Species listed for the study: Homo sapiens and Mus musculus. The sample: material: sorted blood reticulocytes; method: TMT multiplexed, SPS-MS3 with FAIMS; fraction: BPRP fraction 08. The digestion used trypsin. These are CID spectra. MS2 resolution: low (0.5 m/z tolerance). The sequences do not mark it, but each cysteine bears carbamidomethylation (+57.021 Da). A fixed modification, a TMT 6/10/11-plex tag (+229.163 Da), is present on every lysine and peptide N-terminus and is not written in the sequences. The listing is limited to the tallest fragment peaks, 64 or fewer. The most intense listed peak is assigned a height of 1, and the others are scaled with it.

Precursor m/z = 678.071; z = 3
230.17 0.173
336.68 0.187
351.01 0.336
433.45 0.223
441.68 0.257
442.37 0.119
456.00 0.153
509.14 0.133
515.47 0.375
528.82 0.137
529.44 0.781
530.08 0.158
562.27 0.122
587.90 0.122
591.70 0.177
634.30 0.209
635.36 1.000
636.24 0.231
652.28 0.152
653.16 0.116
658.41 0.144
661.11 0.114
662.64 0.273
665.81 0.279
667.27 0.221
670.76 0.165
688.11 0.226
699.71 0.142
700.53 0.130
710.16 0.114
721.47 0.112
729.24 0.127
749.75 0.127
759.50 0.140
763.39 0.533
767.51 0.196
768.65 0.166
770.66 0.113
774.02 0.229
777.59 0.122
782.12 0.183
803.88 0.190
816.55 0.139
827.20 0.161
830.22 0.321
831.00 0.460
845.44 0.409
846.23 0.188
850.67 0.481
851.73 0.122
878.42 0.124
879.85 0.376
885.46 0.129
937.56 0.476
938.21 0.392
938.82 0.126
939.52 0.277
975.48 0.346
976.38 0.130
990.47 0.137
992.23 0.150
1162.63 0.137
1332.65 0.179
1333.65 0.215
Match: LKPLFPDEFNVVR (99%)
Calculated mass: 2031.1923 Da
Matched intensity: 36%
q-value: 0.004
Observed mass: 2031.191 Da
What each peak is: b2++ (351.01); b4++ (456.00); b5++ (529.44); y9++ (562.27); y5 (634.30); b7++ (635.36); y11++ (667.27); y6 (763.39); b10++ (830.22); y12++ (845.44); y7 (878.42); b11++ (879.85); y8 (975.48); y8 iso1 (976.38); y11 (1332.65)